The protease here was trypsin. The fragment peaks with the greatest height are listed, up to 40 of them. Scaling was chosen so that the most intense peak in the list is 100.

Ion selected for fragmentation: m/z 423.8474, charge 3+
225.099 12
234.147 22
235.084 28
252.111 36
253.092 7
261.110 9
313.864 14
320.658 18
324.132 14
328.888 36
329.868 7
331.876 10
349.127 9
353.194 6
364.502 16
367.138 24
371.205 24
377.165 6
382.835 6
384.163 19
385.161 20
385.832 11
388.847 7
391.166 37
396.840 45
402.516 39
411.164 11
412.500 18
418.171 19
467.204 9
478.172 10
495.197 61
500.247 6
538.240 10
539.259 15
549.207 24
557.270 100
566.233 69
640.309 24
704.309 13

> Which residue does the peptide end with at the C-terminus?
That is lysine (K).

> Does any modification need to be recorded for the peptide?
Yes, the peptide is modified: oxidation on M6.

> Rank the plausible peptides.
#1 NHDQAM(ox)GEHSK [near certain, 99%]

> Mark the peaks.
234.147 (y2), 371.205 (y3), 500.247 (y4), 557.270 (y5), 704.309 (y6), 385.832 (y10³⁺), 252.111 (b2), 367.138 (b3), 495.197 (b4), 566.233 (b5), 353.194 (y3-H2O), 539.259 (y5-H2O), 640.309 (y6-CH4SO), 235.084 (b2-NH3), 349.127 (b3-H2O), 478.172 (b4-NH3), 549.207 (b5-NH3), 467.204 (a4), 538.240 (a5), 402.516 (precursor-CH4SO³⁺), 418.171 (precursor-NH3³⁺), 225.099 (int. HS), 253.092 (int. HD), 324.132 (int. GEH), 411.164 (int. GEHS)